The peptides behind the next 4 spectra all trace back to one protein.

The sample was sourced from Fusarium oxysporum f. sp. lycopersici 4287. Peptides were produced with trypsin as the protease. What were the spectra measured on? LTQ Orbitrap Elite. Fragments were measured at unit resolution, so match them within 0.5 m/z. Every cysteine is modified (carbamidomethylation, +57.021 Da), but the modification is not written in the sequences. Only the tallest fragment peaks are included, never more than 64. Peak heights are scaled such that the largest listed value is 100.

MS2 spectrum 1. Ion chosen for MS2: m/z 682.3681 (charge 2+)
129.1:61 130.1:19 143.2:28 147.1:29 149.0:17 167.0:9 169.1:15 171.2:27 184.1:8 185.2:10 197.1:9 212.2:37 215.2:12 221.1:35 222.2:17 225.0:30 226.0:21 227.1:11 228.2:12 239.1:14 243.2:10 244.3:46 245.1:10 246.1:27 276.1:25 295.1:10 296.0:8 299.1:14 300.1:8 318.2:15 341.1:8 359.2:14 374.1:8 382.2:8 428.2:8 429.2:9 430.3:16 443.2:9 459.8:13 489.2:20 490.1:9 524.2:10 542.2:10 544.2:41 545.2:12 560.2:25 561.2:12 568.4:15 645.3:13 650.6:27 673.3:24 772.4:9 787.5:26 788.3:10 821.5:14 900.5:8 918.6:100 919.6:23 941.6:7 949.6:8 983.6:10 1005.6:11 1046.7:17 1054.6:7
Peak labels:
147.1: y1 +K
246.1: y2 +V
359.2: y3 +L
430.3: y4 +A
821.5: y7 +FED
918.6: y8 +P
459.8: y8++
1046.7: y9 +K
171.2: b2 +GL
318.2: b3 +M(+15.99)
1005.6: b9
129.1: y1-H2O
228.2: y2-H2O
900.5: y8-H2O
428.2: b4-H2O
429.2: b4-NH3
143.2: a2
919.6: y8 iso1
Possible sequences: {"GLM(+15.99)KPFEDALVK": "99%"}

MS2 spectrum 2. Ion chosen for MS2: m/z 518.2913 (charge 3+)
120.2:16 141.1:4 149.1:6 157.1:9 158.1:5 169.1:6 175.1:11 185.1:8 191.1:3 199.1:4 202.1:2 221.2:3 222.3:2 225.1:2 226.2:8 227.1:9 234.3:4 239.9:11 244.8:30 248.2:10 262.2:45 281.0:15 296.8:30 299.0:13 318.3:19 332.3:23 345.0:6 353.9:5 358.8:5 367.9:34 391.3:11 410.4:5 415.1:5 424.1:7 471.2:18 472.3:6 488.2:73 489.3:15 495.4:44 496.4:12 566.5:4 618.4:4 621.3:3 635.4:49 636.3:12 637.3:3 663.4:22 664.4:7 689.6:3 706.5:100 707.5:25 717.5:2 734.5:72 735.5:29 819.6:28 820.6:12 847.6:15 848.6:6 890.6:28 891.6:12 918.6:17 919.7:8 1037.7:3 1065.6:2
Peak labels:
175.1: y1 +R
262.2: y2 +S
391.3: y3 +E
488.2: y4 +P
244.8: y4++
635.4: y5 +F
318.3: y5++
706.5: y6 +A
353.9: y6++
819.6: y7 +I
410.4: y7++
890.6: y8 +A
495.4: b4
248.2: b4++
296.8: b5++ +P
663.4: b6 +A
332.3: b6++
734.5: b7 +A
367.9: b7++
847.6: b8 +I
918.6: b9 +A
1065.6: b10 +F
157.1: y1-H2O
471.2: y4-NH3
618.4: y5-NH3
717.5: b7-NH3
358.8: b7-H2O++
120.2: imm(F)
472.3: y4-NH3 iso1
489.3: y4 iso1
496.4: b4 iso1
636.3: y5 iso1
664.4: b6 iso1
707.5: y6 iso1
735.5: b7 iso1
820.6: y7 iso1
848.6: b8 iso1
891.6: y8 iso1
919.7: b9 iso1
Possible sequences: {"IRPQPAAIAFPESR": "99%"}

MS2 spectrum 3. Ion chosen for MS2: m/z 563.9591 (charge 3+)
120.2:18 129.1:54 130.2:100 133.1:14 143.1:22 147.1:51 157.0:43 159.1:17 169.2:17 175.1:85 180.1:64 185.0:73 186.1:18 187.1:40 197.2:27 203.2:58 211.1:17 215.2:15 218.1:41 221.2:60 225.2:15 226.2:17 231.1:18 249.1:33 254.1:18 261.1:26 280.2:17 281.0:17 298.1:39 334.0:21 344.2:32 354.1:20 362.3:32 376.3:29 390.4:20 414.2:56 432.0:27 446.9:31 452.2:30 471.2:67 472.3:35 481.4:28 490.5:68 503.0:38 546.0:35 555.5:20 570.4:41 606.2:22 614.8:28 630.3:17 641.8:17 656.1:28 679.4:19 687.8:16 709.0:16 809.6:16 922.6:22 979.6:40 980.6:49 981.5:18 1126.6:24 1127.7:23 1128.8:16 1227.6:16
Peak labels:
147.1: y1 +K
218.1: y2 +A
414.2: y4 +PV
471.2: y5 +G
570.4: y6 +V
922.6: y10
979.6: y11 +G
490.5: y11++
1126.6: y12 +F
1227.6: y13 +T
614.8: y13++
203.2: b2 +TT
129.1: y1-H2O
481.4: y11-H2O++
185.0: b2-H2O
175.1: a2
159.1: y3++ or b3++
687.8: y14++ or b14++
120.2: imm(F)
Possible sequences: {"TTLM(+15.99)TFGGGTHVGPVAK": "99%"}

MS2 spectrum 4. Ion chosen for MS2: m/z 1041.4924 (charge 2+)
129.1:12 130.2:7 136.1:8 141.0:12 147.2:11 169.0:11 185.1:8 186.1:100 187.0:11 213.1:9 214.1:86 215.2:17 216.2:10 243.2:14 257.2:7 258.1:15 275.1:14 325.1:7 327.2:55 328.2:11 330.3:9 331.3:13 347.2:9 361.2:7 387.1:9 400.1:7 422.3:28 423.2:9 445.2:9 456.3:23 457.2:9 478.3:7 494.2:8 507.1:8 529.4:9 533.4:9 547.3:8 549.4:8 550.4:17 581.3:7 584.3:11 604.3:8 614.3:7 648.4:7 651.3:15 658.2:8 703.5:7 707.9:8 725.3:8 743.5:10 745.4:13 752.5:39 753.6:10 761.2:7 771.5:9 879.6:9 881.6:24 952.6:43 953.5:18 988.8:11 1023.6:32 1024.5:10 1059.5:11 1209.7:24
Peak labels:
147.2: y1 +K
275.1: y2 +Q
422.3: y3 +F
550.4: y4 +Q
651.3: y5 +T
752.5: y6 +T
881.6: y7 +E
952.6: y8 +A
1023.6: y9 +A
1209.7: y10 +W
214.1: b2 +NV
327.2: b3 +I
456.3: b4 +E
745.4: b7 +SDS
1059.5: b9 +QW
257.2: y2-H2O
258.1: y2-NH3
533.4: y4-NH3
186.1: a2
423.2: y3 iso1
457.2: b4 iso1
753.6: y6 iso1
953.5: y8 iso1
1024.5: y9 iso1
Possible sequences: {"NVIESDSQWAAETTQFQK": "99%"}

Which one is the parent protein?
FAD-binding PCMH-type domain-containing protein (FOXG_03535, A0A0J9ULH8).

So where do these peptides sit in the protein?
NVIESDSQWAAETTQFQK (39-56), IRPQPAAIAFPESR (58-71), TTLMTFGGGTHVGPVAK (124-140), GLMKPFEDALVK (432-443).

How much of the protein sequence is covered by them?
Of 499 residues, they cover 61 (12%).